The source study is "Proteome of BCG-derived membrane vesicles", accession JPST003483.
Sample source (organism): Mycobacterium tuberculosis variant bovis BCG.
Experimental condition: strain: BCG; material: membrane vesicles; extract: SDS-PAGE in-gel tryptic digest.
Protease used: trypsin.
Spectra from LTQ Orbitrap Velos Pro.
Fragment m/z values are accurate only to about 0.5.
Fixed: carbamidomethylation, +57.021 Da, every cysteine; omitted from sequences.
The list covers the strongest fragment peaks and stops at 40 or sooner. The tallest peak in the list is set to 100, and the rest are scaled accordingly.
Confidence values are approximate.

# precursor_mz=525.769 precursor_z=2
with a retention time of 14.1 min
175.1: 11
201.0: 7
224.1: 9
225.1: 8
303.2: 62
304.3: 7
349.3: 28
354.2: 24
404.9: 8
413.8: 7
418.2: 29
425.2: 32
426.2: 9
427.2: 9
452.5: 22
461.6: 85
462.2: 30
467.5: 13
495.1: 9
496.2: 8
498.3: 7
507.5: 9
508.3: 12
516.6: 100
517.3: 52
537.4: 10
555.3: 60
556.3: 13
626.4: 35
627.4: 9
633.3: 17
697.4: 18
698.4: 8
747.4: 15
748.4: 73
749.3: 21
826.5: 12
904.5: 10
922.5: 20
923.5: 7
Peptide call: [Gln->pyro-Glu]-QLEAAHDRK
Chance of being right: 0.99
Formula: C44H71N15O15 | Explained intensity: 66% | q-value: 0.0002 | Taxon: Mycobacterium tuberculosis
Explained peaks: prec-H2O²⁺ 516.6; b7 748.4; y2 303.2; y4 555.3; y5 626.4; b4 425.2; y3 418.2; y6²⁺ 349.3; b3 354.2; b7 iso1 749.3; y8-NH3 922.5; y6 697.4; b6 633.3; y4 iso1 556.3; y7 826.5; b8 904.5; y4-H2O 537.4; b4 iso1 426.2; y5 iso1 627.4; y7-H2O²⁺ 404.9; y6 iso1 698.4; y7²⁺ 413.8; y8-NH3 iso1 923.5